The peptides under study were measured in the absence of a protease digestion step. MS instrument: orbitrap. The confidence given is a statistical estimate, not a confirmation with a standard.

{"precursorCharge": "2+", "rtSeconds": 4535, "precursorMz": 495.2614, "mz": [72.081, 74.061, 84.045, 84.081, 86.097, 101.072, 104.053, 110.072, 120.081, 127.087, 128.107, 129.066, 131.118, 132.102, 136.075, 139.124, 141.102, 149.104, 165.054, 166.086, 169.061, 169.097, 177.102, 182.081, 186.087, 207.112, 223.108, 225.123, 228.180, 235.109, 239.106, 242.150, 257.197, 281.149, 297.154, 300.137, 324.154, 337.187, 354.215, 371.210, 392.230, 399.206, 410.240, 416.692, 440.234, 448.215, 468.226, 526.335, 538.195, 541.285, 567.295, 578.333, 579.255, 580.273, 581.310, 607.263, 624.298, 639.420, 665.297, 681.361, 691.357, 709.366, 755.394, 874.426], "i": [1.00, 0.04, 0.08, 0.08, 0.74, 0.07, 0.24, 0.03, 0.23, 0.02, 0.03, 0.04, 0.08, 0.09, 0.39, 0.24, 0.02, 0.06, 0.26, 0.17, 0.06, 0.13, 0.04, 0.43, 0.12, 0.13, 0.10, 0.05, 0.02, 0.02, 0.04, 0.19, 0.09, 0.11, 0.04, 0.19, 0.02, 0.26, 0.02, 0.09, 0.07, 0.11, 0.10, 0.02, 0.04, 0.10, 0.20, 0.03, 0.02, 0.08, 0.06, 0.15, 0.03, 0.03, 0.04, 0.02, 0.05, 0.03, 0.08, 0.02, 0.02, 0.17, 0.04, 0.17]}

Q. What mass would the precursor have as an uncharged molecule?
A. That works out to 988.508 Da: (m/z − 1.00728) × 2.

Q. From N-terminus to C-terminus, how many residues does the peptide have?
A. Length: 9 residues.

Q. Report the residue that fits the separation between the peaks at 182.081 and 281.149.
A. It works out to 99.068, which fits valine (V) (residue mass 99.068).

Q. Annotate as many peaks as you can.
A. 72.081 (immonium V), 84.045 (immonium Q-NH3), 86.097 (immonium L/I), 101.072 (immonium Q), 104.053 (immonium M), 136.075 (immonium Y), 141.102 (int PA-CO), 169.097 (int PA), 182.081 (y1), 225.123 (b2-NH3), 242.150 (b2), 281.149 (y2), 297.154 (int QPA), 300.137 (int PAM), 337.187 (int PAPA), 392.230 (b4-H2O), 399.206 (int PAMV), 410.240 (b4), 468.226 (int PAPAM), 567.295 (int PAPAMV), 578.333 (b6), 691.357 (b7-H2O), 709.366 (b7)

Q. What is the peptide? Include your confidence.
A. IQPAPAMVY [99%]

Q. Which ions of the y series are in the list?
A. y1 and y2.

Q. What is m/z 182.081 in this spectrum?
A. Peak m/z 182.081 -> y1: the last residue (Y), charge 1+.

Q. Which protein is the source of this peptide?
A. Ovostatin homolog 1 (OVOS1, Q6IE37), residues 1164 to 1172.

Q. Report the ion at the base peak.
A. At m/z 72.081: immonium V, corresponding to the immonium ion of valine.